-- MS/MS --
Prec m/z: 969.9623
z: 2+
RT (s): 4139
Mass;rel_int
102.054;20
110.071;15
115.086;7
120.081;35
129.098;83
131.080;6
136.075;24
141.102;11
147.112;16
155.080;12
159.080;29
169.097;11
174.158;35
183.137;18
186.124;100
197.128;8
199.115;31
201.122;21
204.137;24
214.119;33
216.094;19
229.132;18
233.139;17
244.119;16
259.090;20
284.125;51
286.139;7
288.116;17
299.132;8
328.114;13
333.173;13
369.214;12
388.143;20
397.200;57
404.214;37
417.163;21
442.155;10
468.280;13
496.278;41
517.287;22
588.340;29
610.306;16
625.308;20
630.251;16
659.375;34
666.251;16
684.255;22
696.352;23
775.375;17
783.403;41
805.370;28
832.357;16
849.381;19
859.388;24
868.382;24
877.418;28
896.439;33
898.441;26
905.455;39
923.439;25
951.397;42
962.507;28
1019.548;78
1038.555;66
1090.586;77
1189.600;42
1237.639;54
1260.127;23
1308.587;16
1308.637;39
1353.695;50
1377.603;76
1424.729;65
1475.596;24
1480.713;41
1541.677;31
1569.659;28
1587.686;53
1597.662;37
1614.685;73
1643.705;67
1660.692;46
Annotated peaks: 147.11: y1 | 204.14: y2 | 333.17: y3 | 404.21: y4 | 588.34: y6 | 659.38: y7 | 1019.55: y11 | 1090.59: y12 | 1237.64: y13 | 388.14: b4 | 186.12: y2-H2O | 442.16: b5-NH3 | 684.26: b8-H2O | 102.05: Imm-E | 120.08: Imm-F
Match: DTNGAGDAFAGGFVAALAEGK
Estimated confidence: 0.99
Modifications: none
Molecular formula: C84H127N23O30
Calculated mass: 1937.9119 Da
Explained intensity: 23%
Measured neutral mass: 1937.910 Da
Stretches of unproven order: D1-G4, A5-A8, G11-V14, A16-L17

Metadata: Proteolysis: trypsin.